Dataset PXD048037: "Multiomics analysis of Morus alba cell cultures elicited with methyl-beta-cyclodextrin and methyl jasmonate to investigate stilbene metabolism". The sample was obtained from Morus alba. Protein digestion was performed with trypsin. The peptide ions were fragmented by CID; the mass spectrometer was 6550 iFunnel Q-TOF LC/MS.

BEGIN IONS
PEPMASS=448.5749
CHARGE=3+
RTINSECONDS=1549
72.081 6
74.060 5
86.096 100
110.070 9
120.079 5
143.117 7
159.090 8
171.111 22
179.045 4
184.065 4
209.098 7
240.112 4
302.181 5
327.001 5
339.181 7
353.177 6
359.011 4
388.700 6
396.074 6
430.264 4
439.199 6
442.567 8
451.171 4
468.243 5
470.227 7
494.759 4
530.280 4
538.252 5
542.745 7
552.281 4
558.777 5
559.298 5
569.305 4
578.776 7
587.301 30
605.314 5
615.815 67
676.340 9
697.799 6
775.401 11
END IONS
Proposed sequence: LGGGANVVAHGYTK (firm)
Elemental formula: C59H94N18O18
Share of listed intensity explained: 72%
Observed mass: 1342.703 Da
Fragment annotation: y1++ = 74.060 | y4 = 468.243 | y5 = 605.314 | y6 = 676.340 | y7 = 775.401 | y9++ = 494.759 | y10++ = 530.280 | y12++ = 587.301 | y13++ = 615.815 | b2 = 171.111 | b6 = 470.227 | b7 = 569.305 | b7-NH3 = 552.281 | a2 = 143.117 | prec-H2O+++ = 442.567 | immonium V = 72.081 | immonium L/I = 86.096 | immonium H = 110.070